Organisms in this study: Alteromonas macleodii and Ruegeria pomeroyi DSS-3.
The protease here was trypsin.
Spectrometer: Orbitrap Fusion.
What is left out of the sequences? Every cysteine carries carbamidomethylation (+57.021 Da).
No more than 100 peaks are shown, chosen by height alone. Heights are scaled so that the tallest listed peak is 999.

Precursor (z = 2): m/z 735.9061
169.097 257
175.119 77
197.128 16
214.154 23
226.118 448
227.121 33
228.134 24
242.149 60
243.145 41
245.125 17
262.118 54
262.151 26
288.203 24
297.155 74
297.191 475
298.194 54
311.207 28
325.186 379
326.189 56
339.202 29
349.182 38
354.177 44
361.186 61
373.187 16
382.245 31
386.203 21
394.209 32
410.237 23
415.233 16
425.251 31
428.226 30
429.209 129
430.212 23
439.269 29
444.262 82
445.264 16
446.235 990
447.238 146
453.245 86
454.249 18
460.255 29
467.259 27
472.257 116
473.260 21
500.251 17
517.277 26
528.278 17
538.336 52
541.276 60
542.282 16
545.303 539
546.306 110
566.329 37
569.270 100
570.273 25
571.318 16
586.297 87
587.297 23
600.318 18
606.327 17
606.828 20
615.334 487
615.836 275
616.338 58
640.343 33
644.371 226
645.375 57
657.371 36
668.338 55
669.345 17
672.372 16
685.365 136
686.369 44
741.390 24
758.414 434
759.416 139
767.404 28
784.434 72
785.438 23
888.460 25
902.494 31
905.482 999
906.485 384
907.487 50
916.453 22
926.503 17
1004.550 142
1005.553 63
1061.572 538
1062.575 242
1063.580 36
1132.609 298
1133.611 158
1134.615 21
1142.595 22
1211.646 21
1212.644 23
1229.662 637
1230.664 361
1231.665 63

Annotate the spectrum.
[(175.119, "y1"), (262.151, "y2"), (349.182, "y3"), (446.235, "y4"), (545.303, "y5"), (644.371, "y6"), (758.414, "y7"), (905.482, "y8"), (453.245, "y8²⁺"), (1004.550, "y9"), (1061.572, "y10"), (1132.609, "y11"), (1229.662, "y12"), (615.334, "y12²⁺"), (242.149, "b3"), (339.202, "b4"), (410.237, "b5"), (467.259, "b6"), (566.329, "b7"), (926.503, "b10"), (245.125, "y2-NH3"), (428.226, "y4-H2O"), (429.209, "y4-NH3"), (528.278, "y5-NH3"), (741.390, "y7-NH3"), (888.460, "y8-NH3"), (1211.646, "y12-H2O"), (1212.644, "y12-NH3"), (606.327, "y12-H2O²⁺"), (214.154, "a3"), (311.207, "a4"), (382.245, "a5"), (439.269, "a6"), (538.336, "a7"), (169.097, "int. PA"), (197.128, "int. VP"), (226.118, "int. PAG"), (228.134, "int. AGV"), (262.118, "int. FN"), (325.186, "int. PAGV"), (361.186, "int. VFN"), (460.255, "int. VFNV"), (472.257, "int. PAGVF"), (586.297, "int. PAGVFN"), (227.121, "int. PAG M+1"), (326.189, "int. PAGV M+1"), (430.212, "y4-NH3 M+1"), (447.238, "y4 M+1"), (473.260, "int. PAGVF M+1"), (546.306, "y5 M+1"), (587.297, "int. PAGVFN M+1"), (606.828, "y12-H2O²⁺ M+1"), (615.836, "y12²⁺ M+1"), (616.338, "y12²⁺ M+2"), (645.375, "y6 M+1"), (759.416, "y7 M+1"), (906.485, "y8 M+1"), (907.487, "y8 M+2"), (1005.553, "y9 M+1"), (1062.575, "y10 M+1"), (1063.580, "y10 M+2"), (1133.611, "y11 M+1"), (1134.615, "y11 M+2"), (1230.664, "y12 M+1"), (1231.665, "y12 M+2")]

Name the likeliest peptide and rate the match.
AGIPAGVFNVVPSSR (99%)

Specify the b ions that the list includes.
b3, b4, b5, b6, b7 and b10.

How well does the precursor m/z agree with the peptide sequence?
A theoretical m/z of 735.9068 puts the error at -1.0 ppm.

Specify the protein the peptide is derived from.
Succinate-semialdehyde dehydrogenase (gabD-2, Q5LN84, Ruegeria pomeroyi), residues 219 to 233.

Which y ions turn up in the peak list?
y1, y2, y3, y4, y5, y6, y7, y8, y9, y10, y11 and y12.